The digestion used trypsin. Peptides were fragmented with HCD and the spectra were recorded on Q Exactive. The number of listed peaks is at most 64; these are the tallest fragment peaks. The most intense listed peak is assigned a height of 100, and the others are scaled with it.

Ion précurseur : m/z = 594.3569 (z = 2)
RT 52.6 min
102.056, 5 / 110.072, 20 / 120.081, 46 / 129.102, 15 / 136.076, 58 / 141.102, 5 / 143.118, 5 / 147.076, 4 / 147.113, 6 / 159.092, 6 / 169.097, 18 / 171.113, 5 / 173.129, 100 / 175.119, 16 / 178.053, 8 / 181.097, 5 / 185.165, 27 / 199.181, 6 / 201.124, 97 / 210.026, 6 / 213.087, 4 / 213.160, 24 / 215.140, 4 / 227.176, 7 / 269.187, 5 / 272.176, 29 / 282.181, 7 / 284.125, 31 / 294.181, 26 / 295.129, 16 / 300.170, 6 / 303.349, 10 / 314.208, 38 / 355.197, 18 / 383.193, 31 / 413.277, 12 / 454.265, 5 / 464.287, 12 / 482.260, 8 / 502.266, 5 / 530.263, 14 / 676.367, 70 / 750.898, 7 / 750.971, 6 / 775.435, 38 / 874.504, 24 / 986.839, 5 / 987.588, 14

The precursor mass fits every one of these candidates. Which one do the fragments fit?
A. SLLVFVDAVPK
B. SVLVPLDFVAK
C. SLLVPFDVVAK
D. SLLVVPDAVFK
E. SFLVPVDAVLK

D; SLLVVPDAVFK. Matched b and y ions per candidate: 7 for A, 2 for B, 7 for C, 10 for D and 1 for E.

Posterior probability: 99%
Fragment annotation:
147.11 y1
294.18 y2
464.29 y4
676.37 y6
775.44 y7
874.50 y8
987.59 y9
201.12 b2
314.21 b3
413.28 b4
129.10 y1-H2O
173.13 a2
143.12 int AV-CO
171.11 int AV
185.17 int LV-CO
199.18 int LL-CO
213.09 int PD
213.16 int LV
227.18 int LL
284.13 int PDA
383.19 int VPDA
530.26 int PDAVF
120.08 immonium F